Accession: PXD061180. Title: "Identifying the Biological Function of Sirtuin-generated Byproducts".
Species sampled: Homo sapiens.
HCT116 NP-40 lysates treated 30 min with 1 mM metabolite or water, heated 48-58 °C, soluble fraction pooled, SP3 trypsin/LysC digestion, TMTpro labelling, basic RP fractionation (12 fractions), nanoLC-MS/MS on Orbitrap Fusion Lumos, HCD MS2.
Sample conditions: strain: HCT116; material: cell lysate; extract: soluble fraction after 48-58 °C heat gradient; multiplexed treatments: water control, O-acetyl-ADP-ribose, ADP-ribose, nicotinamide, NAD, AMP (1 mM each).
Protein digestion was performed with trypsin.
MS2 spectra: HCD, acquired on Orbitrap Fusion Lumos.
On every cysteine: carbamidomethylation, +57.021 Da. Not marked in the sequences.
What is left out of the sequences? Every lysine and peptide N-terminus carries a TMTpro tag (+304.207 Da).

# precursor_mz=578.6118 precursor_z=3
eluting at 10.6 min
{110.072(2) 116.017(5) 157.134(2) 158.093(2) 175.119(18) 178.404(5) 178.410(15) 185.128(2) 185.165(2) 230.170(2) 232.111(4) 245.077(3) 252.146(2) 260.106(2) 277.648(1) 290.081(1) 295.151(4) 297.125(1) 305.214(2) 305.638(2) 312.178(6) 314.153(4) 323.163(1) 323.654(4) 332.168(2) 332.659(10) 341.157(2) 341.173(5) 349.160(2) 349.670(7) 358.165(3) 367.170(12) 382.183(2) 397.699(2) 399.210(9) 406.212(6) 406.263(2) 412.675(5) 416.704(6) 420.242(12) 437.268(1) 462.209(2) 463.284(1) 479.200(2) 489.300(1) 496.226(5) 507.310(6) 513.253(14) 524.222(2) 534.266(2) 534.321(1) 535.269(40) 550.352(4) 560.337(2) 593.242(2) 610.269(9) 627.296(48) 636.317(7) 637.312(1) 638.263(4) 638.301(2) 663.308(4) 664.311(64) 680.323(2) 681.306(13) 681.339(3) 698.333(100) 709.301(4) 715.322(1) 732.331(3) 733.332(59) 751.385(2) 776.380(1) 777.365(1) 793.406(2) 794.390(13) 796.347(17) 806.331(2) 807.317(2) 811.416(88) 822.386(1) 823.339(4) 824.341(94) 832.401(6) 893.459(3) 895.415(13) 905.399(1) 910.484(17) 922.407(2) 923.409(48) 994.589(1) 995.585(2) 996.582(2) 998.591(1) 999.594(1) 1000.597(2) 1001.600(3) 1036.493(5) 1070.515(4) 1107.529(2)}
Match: DDECVLANNSHR
Confidence: confident
Elemental formula: C63[13C]7H113N21[15N]2O26S
Theoretical neutral mass: 1732.8123 Da
Error: +0.7 ppm
Intensity explained: 76%
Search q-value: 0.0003
Protein: Dystonin (DST, Q03001)
Organism: Homo sapiens
Measured neutral mass: 1732.814 Da
Peaks accounted for: 110.072: imm(H), 157.134: internal LA-CO, 158.093: y1-NH3, 175.119: y1, 185.128: internal LA, 232.111: internal CV-CO, 245.077: internal DE, 260.106: internal CV, 290.081: internal EC, 295.151: y2-NH3, 305.214: whole tag, 305.638: y5-NH3²⁺, 312.178: y2, 314.153: y5²⁺, 341.157: y6-NH3²⁺, 349.670: y6²⁺, 382.183: y3-NH3, 397.699: y7-NH3²⁺, 399.210: y3, 406.212: y7²⁺, 420.242: b1, 496.226: y4-NH3, 513.253: y4, 535.269: b2, 610.269: y5-NH3, 627.296: y5, 636.317: a3, 664.311: b3, 680.323: y6-H2O, 681.306: y6-NH3, 698.333: y6, 793.406: y7-H2O, 794.390: y7-NH3, 796.347: a4, 806.331: b4-H2O, 811.416: y7, 824.341: b4, 893.459: y8-NH3, 895.415: a5, 905.399: b5-H2O, 910.484: y8, 923.409: b5, 1036.493: b6, 1070.515: y9, 1107.529: b7